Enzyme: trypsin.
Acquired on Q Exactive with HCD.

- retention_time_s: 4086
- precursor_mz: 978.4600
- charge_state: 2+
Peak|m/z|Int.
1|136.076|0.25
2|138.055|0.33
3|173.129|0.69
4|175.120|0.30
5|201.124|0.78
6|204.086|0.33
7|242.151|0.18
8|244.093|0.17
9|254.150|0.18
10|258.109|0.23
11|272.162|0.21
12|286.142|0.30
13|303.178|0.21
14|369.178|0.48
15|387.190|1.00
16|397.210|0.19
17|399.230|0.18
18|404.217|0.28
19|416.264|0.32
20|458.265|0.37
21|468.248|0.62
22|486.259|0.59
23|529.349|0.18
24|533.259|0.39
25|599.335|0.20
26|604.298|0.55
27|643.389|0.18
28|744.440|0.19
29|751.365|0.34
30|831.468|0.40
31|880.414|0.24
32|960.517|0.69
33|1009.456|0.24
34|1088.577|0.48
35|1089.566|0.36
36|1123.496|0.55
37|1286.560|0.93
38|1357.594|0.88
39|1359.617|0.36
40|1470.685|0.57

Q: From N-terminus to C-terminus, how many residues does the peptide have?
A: Length: 17 residues.

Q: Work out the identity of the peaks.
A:
m/z 404.22: y3
m/z 533.26: y4
m/z 604.30: y5
m/z 751.37: y6
m/z 880.41: y7
m/z 1009.46: y8
m/z 1123.50: y9
m/z 1286.56: y10
m/z 1357.59: y11
m/z 1470.69: y12
m/z 201.12: b2
m/z 272.16: b3
m/z 387.19: b4
m/z 486.26: b5
m/z 254.15: b3-H2O
m/z 369.18: b4-H2O
m/z 468.25: b5-H2O
m/z 173.13: a2
m/z 458.27: a5
m/z 244.09: NE internal
m/z 258.11: EQ internal
m/z 286.14: ADV internal
m/z 136.08: Y immonium

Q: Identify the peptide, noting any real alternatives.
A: SLADVIAYNEEFAEQEK
Match confidence: 0.90

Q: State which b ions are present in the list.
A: b2, b3, b4 and b5.